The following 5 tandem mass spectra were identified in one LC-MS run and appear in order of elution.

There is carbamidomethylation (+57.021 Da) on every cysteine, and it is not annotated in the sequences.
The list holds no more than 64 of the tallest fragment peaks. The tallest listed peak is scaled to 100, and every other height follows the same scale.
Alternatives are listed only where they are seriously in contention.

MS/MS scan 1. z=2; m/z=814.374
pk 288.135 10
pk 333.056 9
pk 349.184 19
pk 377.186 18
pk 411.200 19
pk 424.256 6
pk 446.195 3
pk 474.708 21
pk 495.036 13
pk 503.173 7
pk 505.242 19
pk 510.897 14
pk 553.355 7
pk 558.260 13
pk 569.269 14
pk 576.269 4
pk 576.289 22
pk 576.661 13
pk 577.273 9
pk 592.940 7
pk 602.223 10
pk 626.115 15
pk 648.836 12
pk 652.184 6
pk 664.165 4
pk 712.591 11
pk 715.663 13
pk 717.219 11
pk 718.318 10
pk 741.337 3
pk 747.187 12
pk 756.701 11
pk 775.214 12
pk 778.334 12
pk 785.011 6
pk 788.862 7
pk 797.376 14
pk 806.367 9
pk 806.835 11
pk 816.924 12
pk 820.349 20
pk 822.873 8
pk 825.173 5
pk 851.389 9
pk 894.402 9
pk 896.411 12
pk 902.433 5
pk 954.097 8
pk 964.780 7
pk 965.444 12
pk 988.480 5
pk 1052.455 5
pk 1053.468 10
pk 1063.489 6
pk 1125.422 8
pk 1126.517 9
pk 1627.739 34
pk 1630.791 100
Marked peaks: y7 894.40 | y8 +A 965.44 | y9 +S 1052.46 | b4 377.19 | b5 +Q 505.24 | b6 +A 576.27 | y8-NH3²⁺ 474.71 | b3-H2O 288.14 | b6-H2O 558.26 | p 1627.74
Sequence: FTGAQASADM[+15.9949]TENLR
Assignment confidence: very likely
Mods: oxidation on M10; Formula: C66H106N20O26S; Calculated monoisotopic mass: 1626.7308 Da; Neutral mass: 1626.733 Da

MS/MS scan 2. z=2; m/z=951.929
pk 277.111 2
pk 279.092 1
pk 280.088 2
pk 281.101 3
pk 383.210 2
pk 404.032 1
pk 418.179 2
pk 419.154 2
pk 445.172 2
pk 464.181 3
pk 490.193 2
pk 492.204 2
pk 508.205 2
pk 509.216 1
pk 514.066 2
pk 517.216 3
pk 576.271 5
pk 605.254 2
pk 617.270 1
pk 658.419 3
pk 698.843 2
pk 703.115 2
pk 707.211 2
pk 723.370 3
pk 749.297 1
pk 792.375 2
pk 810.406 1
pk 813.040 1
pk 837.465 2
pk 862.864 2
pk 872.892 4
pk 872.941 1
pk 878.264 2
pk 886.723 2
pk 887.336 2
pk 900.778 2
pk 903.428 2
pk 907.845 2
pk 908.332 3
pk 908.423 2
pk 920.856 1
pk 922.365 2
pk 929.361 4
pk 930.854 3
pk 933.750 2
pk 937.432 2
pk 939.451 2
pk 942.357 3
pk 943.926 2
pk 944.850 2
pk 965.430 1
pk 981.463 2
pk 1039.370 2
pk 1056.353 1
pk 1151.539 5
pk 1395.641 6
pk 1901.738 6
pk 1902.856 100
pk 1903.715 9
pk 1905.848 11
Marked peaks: y6 723.37 | y7 +S 810.41 | y8 +E 939.45 | y10 +PD 1151.54 | y10²⁺ 576.27 | y12 +PF 1395.64 | y15²⁺ +YDA 872.89 | y16²⁺ +A 908.42 | b5 508.21 | b6 +P 605.25 | b4-H2O 419.15 | b5-H2O 490.19 | p 1902.86
Sequence: SAYDAPFPDESYKEGAR
Assignment confidence: very likely
Mods: none; Formula: C84H119N21O30; Calculated monoisotopic mass: 1901.8432 Da; Neutral mass: 1901.843 Da

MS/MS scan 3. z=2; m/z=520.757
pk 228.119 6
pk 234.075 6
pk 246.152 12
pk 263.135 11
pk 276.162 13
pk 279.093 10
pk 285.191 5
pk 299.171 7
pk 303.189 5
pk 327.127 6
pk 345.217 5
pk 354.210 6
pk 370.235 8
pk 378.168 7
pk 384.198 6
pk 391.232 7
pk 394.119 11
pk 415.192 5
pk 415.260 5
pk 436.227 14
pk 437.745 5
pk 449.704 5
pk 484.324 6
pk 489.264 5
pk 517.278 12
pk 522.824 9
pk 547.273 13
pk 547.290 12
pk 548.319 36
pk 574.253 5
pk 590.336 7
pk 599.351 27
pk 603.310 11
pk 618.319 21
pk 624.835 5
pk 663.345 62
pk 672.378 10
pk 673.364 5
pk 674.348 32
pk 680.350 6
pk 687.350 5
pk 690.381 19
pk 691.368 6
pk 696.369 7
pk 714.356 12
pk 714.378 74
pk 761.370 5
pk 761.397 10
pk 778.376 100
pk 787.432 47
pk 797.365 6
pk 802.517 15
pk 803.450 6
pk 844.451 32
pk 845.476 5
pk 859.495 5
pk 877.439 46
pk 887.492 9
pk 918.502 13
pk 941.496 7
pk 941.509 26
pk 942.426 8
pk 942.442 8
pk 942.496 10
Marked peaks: y4 548.32 | y5 +D 663.35 | y6 +D 778.38 | b2 +VY 263.14 | b3 +D 378.17 | y4-CH4SO 484.32 | y5-CH4SO 599.35 | y6-CH4SO 714.38 | y7-CH4SO 877.44
Sequence: VYDDLM[+15.9949]LR
Assignment confidence: very likely
Mods: oxidation on M6; Formula: C45H73N11O15S; Calculated monoisotopic mass: 1039.5008 Da; Neutral mass: 1039.499 Da

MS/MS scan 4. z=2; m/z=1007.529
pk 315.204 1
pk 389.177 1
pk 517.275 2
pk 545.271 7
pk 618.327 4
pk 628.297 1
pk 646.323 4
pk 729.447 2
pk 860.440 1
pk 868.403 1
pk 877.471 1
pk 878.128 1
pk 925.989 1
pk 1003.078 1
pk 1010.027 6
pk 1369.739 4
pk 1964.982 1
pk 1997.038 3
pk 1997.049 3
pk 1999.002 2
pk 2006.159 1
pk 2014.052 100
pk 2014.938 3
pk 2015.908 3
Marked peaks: y6 729.45 | y17²⁺ 877.47 | y18²⁺ +P 925.99 | b3 +YPQ 389.18 | b5 +GV 545.27 | b6 +T 646.32 | b6-H2O 628.30 | a5 517.28 | p 2014.05
Sequence: YPQGVTPGGVDVDDIIQLK
Assignment confidence: very likely
Mods: none; Formula: C90H144N22O30; Calculated monoisotopic mass: 2013.0419 Da; Neutral mass: 2013.043 Da

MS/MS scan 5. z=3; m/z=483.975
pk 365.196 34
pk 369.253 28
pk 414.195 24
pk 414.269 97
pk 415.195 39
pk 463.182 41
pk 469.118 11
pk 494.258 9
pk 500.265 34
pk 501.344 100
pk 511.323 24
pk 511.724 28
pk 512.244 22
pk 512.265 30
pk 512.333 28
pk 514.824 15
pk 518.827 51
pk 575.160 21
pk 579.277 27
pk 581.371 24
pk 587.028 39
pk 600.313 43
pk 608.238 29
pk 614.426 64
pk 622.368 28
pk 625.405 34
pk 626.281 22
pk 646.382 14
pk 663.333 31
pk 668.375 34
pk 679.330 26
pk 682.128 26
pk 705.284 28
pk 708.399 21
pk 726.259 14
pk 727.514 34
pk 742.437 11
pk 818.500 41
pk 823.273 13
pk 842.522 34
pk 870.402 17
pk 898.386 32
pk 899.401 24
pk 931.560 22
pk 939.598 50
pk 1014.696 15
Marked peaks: y5 501.34 | y6 +L 614.43 | y7 +L 727.51 | y8 +D 842.52 | y9 +P 939.60 | y10²⁺ +P 518.83 | b4 414.27 | b5 +P 511.32 | b9-H2O 931.56
Sequence: KATLPPDLLAVLAK
Assignment confidence: very likely
Mods: none; Formula: C68H120N16O18; Calculated monoisotopic mass: 1448.8967 Da; Neutral mass: 1448.903 Da

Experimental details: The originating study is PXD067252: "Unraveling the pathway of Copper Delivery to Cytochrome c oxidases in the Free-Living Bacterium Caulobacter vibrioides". Species of origin: Caulobacter vibrioides NA1000. Conditions of this sample: strain: NA1000; material: whole cells. Protease: trypsin. Run on timsTOF Pro.